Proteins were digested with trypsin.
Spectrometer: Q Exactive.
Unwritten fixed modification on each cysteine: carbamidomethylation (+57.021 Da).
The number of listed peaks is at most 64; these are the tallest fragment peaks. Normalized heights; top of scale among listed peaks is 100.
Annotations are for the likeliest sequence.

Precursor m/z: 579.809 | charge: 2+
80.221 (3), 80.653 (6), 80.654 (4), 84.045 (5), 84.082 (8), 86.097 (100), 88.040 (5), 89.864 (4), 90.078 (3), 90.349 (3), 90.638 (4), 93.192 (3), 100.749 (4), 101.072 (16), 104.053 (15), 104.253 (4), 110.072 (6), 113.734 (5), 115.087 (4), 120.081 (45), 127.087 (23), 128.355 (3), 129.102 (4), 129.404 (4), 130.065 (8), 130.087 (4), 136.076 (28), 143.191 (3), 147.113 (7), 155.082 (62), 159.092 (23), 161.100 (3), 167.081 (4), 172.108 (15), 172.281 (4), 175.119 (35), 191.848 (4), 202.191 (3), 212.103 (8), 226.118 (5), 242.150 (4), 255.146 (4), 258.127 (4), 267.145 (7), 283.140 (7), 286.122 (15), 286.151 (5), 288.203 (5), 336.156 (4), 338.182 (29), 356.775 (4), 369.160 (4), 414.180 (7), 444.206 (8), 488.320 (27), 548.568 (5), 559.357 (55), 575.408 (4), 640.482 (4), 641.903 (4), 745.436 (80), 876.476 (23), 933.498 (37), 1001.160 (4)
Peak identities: 86.097 is immonium L/I; 745.436 is y6; 155.082 is internal GP; 559.357 is y5; 933.498 is y8; 175.119 is y1; 488.320 is y4; 159.092 is immonium W; 876.476 is y7; 127.087 is internal GP-CO; 101.072 is a2; 286.122 is internal PGM; 104.053 is immonium M; 212.103 is internal GPG; 283.140 is b4; 414.180 is b5; 288.203 is y2; 226.118 is b3; 255.146 is a4
Top candidate: AGPGMWASLLR, very strong, 99%
Molecular formula: C52H83N15O13S; Share of listed intensity explained: 65%; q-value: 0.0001; Precursor neutral mass: 1157.603 Da; Residues whose order the peaks leave open: A1-P3, S8-L9